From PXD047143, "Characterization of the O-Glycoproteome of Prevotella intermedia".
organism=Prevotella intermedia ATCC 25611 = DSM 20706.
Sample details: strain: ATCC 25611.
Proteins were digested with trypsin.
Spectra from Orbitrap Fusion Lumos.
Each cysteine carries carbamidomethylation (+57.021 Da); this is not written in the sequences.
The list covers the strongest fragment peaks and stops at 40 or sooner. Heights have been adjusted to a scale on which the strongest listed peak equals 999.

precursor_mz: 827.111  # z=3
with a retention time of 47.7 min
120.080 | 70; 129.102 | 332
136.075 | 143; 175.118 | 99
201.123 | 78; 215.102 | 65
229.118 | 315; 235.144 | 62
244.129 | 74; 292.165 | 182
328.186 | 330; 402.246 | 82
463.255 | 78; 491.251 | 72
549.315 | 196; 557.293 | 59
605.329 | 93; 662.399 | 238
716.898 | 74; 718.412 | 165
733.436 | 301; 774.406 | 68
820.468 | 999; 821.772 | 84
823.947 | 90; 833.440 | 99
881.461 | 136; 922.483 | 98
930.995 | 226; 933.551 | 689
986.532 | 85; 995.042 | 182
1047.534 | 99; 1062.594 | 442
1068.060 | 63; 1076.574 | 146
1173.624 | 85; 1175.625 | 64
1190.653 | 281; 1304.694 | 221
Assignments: 175.12 -> y1, 402.25 -> y3, 549.32 -> y4, 662.40 -> y5, 733.44 -> y6, 820.47 -> y7, 933.55 -> y8, 1062.59 -> y9, 1190.65 -> y10, 1304.69 -> y11, 716.90 -> y12^2, 774.41 -> y13^2, 823.95 -> y14^2, 881.46 -> y15^2, 931.00 -> y16^2, 995.04 -> y17^2, 1076.57 -> y18^2, 229.12 -> b2, 328.19 -> b3, 491.25 -> b4, 718.41 -> b6, 833.44 -> b7, 1047.53 -> b9, 1175.63 -> b10, 1173.62 -> y10-NH3, 922.48 -> y16-NH3^2, 986.53 -> y17-NH3^2, 1068.06 -> y18-NH3^2, 201.12 -> a2, 463.26 -> a4, 215.10 -> internal DV, 244.13 -> internal DK, 292.17 -> internal YK, 120.08 -> imm F, 136.08 -> imm Y
Putative peptide: IDVYKVDVDKNQELSALFNIR
Certainty: 99%
Molecular formula: C111H179N29O35
Bonds covered: 18 of 20
From protein: Thioredoxin (trxA, A0A2G8I7N2)
Position in protein: 105-125
Taxon: Prevotella intermedia
Observed mass: 2478.311 Da